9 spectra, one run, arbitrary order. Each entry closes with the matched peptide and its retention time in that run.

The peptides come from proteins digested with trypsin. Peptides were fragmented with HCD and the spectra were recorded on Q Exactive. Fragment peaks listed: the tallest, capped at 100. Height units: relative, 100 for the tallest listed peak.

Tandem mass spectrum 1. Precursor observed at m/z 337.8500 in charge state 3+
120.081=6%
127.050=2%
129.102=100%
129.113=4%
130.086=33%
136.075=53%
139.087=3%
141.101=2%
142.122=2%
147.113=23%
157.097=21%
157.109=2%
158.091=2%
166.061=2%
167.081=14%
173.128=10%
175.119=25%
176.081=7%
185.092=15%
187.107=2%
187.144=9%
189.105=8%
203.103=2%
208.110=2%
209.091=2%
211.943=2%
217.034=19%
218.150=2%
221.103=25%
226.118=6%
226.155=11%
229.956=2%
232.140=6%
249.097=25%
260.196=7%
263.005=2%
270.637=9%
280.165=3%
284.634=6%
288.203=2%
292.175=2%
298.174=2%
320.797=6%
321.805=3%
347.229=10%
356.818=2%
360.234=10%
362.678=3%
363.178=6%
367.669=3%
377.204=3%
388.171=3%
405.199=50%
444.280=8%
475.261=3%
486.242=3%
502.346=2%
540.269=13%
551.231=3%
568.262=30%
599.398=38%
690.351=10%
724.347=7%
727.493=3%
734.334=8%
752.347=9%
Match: [Gln->pyro-Glu]-QHRYPSLK (very strong)
Labelled peaks: y1 (147.113); y2 (260.196); y3 (347.229); y4 (444.280); b2 (249.097); b3 (405.199); b3(2+) (203.103); b4 (568.262); b4(2+) (284.634); b6 (752.347); y1-H2O (129.102); y1-NH3 (130.086); b3-NH3 (388.171); b4-NH3 (551.231); b6-H2O (734.334); b6-H2O(2+) (367.669); a2 (221.103); a3 (377.204); a4 (540.269); a6 (724.347); int PS-CO (157.097); int PS-H2O (167.081); int PS (185.092); int PSL-H2O (280.165); int PSL (298.174); Imm-R (129.113); Imm-Y (136.075)
Eluted at 30.5 min

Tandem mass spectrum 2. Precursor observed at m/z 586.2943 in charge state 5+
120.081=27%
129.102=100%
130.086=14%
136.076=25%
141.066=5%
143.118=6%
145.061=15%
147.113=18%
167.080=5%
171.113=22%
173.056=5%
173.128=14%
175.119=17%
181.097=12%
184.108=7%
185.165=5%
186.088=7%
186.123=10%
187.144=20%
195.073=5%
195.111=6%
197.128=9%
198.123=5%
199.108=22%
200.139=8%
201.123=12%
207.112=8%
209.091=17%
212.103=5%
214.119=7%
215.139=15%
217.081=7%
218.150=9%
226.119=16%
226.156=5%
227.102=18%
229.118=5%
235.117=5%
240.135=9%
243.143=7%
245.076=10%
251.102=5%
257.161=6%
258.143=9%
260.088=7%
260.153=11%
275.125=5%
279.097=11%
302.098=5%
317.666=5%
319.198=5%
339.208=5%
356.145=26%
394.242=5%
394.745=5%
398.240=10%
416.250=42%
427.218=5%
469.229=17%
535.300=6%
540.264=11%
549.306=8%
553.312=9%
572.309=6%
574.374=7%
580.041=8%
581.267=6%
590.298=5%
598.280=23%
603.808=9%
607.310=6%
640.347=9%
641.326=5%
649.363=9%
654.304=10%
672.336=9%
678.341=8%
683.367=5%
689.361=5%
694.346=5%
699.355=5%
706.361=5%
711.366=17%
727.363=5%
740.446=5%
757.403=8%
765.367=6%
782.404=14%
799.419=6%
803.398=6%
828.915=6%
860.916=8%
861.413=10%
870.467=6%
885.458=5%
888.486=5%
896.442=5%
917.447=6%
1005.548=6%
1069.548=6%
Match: NKPEELANPTLDYVHHGNVM[Oxidation]VHPTAK (very strong)
Labelled peaks: y1 (147.113); y2 (218.150); y3 (319.198); y4 (416.250); y5 (553.312); y7 (799.419); y10 (1069.548); y11(2+) (603.808); y12(2+) (672.336); y14(2+) (803.398); y15(2+) (860.916); y16(2+) (917.447); b2 (243.143); b5 (598.280); b6 (711.366); b7 (782.404); b8 (896.442); b15(2+) (861.413); y1-H2O (129.102); y1-NH3 (130.086); y2-H2O (200.139); y2-NH3 (201.123); y4-H2O (398.240); y5-H2O (535.300); y10-CH4SO (1005.548); y15-CH4SO(2+) (828.915); y16-CH4SO(2+) (885.458); b2-NH3 (226.119); b5-NH3 (581.267); b6-NH3 (694.346); b7-NH3 (765.367); int PEE (356.145); int PTLD (427.218); int PEEL (469.229); int PEELA (540.264); Imm-Y (136.076)
Eluted at 44.9 min

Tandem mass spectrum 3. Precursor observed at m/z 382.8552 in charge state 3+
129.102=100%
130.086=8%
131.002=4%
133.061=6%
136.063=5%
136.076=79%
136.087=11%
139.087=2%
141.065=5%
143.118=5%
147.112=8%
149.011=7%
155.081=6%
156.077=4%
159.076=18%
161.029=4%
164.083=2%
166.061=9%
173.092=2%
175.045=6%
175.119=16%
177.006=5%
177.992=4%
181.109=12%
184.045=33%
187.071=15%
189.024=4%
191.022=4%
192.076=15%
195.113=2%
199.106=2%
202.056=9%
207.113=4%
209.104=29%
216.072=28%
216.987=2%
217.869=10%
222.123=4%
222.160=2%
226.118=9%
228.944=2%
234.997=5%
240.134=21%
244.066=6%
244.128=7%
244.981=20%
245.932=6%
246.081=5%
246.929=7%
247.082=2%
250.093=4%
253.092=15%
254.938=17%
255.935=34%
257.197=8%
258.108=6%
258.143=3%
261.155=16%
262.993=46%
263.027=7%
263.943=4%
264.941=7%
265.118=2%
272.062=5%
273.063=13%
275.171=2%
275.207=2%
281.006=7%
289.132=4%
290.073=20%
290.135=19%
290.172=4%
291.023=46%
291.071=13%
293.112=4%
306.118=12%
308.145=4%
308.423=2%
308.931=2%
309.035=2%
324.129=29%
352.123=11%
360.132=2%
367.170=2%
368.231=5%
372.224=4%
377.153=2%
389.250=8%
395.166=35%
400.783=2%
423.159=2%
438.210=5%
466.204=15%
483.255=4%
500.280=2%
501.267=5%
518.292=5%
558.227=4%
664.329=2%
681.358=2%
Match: AHDAAYEKKN (very strong)
Labelled peaks: y1 (133.061); y2 (261.155); y3 (389.250); y4 (518.292); y5 (681.358); b2 (209.104); b3 (324.129); b4 (395.166); b5 (466.204); y2-NH3 (244.128); y3-NH3 (372.224); y4-H2O (500.280); y4-NH3 (501.267); y5-NH3 (664.329); b3-H2O (306.118); b4-H2O (377.153); a2 (181.109); a4 (367.170); a5 (438.210); int DAA (258.108); Imm-Y (136.076)
Eluted at 9.7 min

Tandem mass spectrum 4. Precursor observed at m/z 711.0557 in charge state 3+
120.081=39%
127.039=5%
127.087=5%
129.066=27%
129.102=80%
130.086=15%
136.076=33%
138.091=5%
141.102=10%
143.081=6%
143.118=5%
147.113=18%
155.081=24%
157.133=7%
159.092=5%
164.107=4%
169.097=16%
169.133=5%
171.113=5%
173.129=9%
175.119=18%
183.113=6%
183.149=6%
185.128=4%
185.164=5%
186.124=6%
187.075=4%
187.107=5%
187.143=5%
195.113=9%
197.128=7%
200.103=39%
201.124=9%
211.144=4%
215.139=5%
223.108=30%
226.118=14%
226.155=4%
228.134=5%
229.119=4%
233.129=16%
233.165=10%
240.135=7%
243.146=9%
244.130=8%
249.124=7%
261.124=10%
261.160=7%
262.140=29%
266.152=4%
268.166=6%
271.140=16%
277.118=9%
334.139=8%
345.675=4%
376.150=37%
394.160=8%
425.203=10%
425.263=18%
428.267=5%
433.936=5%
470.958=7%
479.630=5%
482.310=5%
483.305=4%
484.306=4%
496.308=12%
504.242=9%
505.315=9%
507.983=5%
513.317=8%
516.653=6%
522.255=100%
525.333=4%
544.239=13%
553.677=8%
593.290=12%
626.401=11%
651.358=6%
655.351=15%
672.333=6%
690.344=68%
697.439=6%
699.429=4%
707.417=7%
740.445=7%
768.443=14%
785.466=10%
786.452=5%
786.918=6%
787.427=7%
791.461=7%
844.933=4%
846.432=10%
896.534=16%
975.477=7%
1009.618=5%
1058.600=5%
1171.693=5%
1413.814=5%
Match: GAAALDRIKLFEGVPAPYDK (very strong)
Labelled peaks: y1 (147.113); y2 (262.140); y3 (425.203); y4 (522.255); y5 (593.290); y6 (690.344); y6(2+) (345.675); y8 (846.432); y9 (975.477); b2 (129.066); b3 (200.103); b4 (271.140); b7 (655.351); b8 (768.443); b9 (896.534); b10 (1009.618); b10(2+) (505.315); y1-H2O (129.102); y1-NH3 (130.086); y2-H2O (244.130); y4-H2O (504.242); y6-H2O (672.333); b10-H2O(2+) (496.308); a4 (243.146); a8 (740.445); int PA-CO (141.102); int AA (143.081); int AL-CO (157.133); int PA (169.097); int VP-CO (169.133); int AL (185.128); int VP (197.128); int LD-CO (201.124); int LD (229.119); int PY-CO (233.129); int LF-CO (233.165); int FE-CO (249.124); int PY (261.124); int LF (261.160); int PAP (266.152); int VPA (268.166); int FE (277.118); int FEG (334.139); int PYD (376.150); int DRIK (513.317); int PAPYD (544.239); Imm-F (120.081); Imm-Y (136.076)
Eluted at 58.6 min

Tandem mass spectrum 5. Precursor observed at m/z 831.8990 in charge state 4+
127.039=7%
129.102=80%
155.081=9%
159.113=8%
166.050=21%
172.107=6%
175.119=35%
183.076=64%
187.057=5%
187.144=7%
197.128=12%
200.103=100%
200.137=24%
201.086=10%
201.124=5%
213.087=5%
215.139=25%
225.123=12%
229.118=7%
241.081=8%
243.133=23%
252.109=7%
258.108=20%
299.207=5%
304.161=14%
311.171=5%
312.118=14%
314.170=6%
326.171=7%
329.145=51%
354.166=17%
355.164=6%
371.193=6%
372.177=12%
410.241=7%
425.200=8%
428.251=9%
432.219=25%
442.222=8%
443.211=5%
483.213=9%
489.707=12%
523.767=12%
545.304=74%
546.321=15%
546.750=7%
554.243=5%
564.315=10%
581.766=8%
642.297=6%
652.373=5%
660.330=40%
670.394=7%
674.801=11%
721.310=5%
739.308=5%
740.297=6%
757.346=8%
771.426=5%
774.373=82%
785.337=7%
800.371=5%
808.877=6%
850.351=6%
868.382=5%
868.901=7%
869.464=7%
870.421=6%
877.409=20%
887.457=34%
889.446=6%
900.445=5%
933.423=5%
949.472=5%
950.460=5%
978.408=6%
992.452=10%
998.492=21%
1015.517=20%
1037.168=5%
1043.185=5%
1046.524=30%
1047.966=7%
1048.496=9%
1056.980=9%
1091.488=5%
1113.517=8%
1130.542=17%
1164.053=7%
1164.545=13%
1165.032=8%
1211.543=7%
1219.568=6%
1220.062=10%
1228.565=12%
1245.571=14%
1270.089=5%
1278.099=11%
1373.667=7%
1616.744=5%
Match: AQELEAKVETLETEHNEKDDQLNDLQER (very strong)
Labelled peaks: y1 (175.119); y2 (304.161); y3 (432.219); y4 (545.304); y5 (660.330); y6 (774.373); y7 (887.457); y8 (1015.517); y9 (1130.542); y10 (1245.571); y11 (1373.667); y13 (1616.744); y13(2+) (808.877); y14(2+) (877.409); y16(2+) (992.452); y17(2+) (1056.980); y18(2+) (1113.517); y20(2+) (1228.565); y21(2+) (1278.099); b2 (200.103); b3 (329.145); b8 (869.464); b21(2+) (1219.568); y6-NH3 (757.346); y8-NH3 (998.492); y13-NH3(2+) (800.371); y14-NH3(2+) (868.901); y15-NH3(2+) (933.423); y17-H2O(2+) (1047.966); b2-NH3 (183.076); b3-NH3 (312.118); b4-NH3 (425.200); b5-NH3 (554.243); a2 (172.107); int TL-CO (187.144); int TL-H2O (197.128); int AK (200.137); int EA (201.086); int VE-CO (201.124); int TL (215.139); int EL-H2O (225.123); int VE (229.118); int EL (243.133); int HN (252.109); int QE (258.108); int AKV (299.207); int LEA (314.170); int ELE-H2O (354.166); int QEL (371.193); int ELE (372.177); int EAKV (428.251); int ELEA (443.211); b21(2+)+i (1220.062)
Eluted at 41.4 min

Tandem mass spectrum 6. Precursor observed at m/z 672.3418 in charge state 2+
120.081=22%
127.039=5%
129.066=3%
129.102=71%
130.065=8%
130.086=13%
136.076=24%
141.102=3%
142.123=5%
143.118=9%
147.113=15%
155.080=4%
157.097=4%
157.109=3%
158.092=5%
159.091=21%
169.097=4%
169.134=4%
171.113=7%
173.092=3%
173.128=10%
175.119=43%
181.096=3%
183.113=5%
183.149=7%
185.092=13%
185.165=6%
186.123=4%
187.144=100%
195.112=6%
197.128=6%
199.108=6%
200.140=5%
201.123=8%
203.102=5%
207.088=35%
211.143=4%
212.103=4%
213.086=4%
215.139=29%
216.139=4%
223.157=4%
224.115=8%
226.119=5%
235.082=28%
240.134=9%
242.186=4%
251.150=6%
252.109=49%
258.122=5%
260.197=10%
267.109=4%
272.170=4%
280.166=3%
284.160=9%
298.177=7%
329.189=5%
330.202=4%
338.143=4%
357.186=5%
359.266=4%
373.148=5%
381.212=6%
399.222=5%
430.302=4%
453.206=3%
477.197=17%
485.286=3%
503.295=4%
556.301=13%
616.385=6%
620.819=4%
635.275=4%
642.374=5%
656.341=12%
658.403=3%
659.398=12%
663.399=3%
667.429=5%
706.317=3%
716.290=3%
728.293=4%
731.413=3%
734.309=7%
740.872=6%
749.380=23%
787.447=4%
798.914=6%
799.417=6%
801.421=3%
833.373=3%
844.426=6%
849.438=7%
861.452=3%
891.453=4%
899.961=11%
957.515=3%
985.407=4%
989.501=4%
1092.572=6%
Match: HNPTYDWAVLK (very strong)
Labelled peaks: y1 (147.113); y2 (260.197); y3 (359.266); y4 (430.302); y5 (616.385); y6 (731.413); y9 (1092.572); b2 (252.109); b6 (728.293); b8 (985.407); y1-H2O (129.102); y1-NH3 (130.086); y2-H2O (242.186); b2-NH3 (235.082); a2 (224.115); int DWA (373.148); int PTYD (477.197); int PTYDWA (734.309); Imm-Y (136.076); Imm-W (159.091)
Eluted at 51.2 min

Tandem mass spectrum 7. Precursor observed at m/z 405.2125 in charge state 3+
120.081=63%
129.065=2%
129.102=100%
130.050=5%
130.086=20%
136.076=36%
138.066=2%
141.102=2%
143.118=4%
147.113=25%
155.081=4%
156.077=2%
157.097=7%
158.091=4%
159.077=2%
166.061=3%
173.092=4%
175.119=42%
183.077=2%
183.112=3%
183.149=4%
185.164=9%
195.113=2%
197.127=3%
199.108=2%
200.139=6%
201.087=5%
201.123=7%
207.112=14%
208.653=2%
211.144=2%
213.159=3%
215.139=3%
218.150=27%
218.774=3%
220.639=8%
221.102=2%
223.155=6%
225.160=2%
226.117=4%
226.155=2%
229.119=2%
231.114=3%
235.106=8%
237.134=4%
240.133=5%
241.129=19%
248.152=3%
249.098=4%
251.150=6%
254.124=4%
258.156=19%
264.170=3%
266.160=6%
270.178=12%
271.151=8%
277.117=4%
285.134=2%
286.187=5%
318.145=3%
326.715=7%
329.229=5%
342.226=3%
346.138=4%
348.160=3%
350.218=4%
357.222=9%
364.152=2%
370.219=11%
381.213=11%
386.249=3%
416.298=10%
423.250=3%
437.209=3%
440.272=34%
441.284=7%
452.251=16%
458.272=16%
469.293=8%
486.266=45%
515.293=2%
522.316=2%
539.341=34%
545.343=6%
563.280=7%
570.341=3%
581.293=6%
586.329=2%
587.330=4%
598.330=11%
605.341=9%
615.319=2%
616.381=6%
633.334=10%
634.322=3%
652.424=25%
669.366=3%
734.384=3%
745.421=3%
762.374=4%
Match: TRVEFEAYAK (very strong)
Labelled peaks: y1 (147.113); y2 (218.150); y3 (381.213); y4 (452.251); y5 (581.293); b2 (258.156); b3 (357.222); b4 (486.266); b5 (633.334); b6 (762.374); y1-H2O (129.102); y1-NH3 (130.086); y2-H2O (200.139); y2-NH3 (201.123); y5-H2O (563.280); b2-NH3 (241.129); b5-H2O (615.319); a3 (329.229); a4 (458.272); a5 (605.341); a6 (734.384); int EAY-H2O (346.138); int EAY (364.152); Imm-F (120.081); Imm-Y (136.076)
Eluted at 38.1 min

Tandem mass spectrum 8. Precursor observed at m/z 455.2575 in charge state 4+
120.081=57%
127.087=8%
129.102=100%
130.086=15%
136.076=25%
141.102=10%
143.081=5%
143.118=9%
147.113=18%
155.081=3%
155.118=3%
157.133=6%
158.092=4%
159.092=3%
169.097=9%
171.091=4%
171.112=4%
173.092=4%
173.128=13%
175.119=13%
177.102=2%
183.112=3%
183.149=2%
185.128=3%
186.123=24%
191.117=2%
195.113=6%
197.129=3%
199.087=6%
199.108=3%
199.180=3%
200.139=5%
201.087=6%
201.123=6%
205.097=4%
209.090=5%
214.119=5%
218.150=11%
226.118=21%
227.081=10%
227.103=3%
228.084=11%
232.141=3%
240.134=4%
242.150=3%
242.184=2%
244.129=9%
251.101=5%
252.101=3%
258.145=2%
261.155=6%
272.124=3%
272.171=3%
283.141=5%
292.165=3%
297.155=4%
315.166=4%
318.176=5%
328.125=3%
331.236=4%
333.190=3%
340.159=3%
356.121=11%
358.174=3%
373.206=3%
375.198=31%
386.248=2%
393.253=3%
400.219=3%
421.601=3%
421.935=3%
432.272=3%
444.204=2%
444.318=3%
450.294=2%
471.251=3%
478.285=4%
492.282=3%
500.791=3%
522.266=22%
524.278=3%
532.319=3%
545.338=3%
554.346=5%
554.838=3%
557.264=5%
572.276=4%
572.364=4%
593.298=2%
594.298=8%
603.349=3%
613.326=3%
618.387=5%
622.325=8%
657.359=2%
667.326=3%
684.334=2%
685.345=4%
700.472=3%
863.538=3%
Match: NVAAKEAAAEYKQLLAK (very strong)
Labelled peaks: y1 (147.113); y2 (218.150); y3 (331.236); y4 (444.318); y6 (700.472); y7 (863.538); y7(2+) (432.272); y11(2+) (603.349); b2 (214.119); b6 (613.326); y1-H2O (129.102); y1-NH3 (130.086); y2-H2O (200.139); y2-NH3 (201.123); a2 (186.123); Imm-Y (136.076)
Further peaks fit a co-eluting peptide: DKAEGALKGIQNAFGGNK, charge 4, m/z 455.24; its peaks: b2 (244.129); y2 (261.155); b3 (315.166); y3 (318.176); y4 (375.198); y5 (522.266)
Eluted at 55.4 min

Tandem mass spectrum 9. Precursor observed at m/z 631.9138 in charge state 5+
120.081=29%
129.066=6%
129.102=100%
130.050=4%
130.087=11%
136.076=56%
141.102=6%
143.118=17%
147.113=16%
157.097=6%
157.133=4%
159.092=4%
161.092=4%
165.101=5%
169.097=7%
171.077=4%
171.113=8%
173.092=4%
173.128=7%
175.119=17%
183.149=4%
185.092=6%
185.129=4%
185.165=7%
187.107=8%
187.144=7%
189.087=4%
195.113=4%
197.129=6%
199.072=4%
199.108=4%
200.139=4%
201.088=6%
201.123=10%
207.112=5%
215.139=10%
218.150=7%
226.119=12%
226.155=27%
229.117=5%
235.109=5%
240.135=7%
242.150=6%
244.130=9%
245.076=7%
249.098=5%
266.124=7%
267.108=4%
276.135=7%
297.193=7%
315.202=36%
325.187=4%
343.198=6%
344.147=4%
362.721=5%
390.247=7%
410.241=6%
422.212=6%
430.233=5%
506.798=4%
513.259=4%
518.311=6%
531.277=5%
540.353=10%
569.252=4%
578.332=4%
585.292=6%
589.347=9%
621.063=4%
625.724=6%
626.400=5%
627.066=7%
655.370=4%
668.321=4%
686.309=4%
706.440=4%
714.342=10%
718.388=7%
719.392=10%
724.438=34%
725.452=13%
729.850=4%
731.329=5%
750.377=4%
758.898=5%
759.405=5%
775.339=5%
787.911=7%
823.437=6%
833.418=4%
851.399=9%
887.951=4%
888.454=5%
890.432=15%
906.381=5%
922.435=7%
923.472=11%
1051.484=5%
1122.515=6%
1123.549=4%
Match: AGITSDKVEDMYAEAHEAIREDPSPKPAK (very strong)
Labelled peaks: y1 (147.113); y2 (218.150); y3 (315.202); y5 (540.353); y7 (724.438); y7(2+) (362.721); y13(2+) (719.392); y14(2+) (787.911); y15(2+) (823.437); y16(2+) (887.951); y17(2+) (923.472); b2 (129.066); b3 (242.150); b4 (343.198); b5 (430.233); y1-H2O (129.102); y1-NH3 (130.087); y2-H2O (200.139); y2-NH3 (201.123); y3-H2O (297.193); b4-H2O (325.187); int VED (344.147); int PSPK (410.241); int PSPKPA (578.332); Imm-Y (136.076); y16(2+)+i (888.454)
Eluted at 43.8 min